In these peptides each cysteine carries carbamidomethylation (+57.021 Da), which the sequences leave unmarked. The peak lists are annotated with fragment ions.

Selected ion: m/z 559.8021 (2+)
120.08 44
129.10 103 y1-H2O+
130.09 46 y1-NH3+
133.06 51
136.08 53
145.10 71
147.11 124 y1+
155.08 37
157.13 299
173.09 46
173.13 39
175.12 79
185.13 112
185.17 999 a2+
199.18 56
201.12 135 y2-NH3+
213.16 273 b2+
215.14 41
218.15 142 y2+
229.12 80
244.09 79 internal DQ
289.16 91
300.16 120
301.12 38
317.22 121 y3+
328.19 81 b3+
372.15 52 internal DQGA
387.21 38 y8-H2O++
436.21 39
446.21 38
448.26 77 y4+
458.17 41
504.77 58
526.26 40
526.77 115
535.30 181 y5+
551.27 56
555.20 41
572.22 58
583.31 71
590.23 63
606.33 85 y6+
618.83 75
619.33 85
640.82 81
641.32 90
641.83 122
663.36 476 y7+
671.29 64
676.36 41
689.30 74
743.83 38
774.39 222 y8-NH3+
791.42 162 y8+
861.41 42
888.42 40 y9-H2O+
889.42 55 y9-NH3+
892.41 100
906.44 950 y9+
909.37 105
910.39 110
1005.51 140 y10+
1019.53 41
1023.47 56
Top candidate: LVDQGASMVAK
Match confidence: secure, 99%
Mods: none | Theoretical neutral mass: 1117.5801 Da | Precursor mass error: +8.5 ppm

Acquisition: The protease here was trypsin. Run on Orbitrap Fusion Lumos, fragmented with HCD.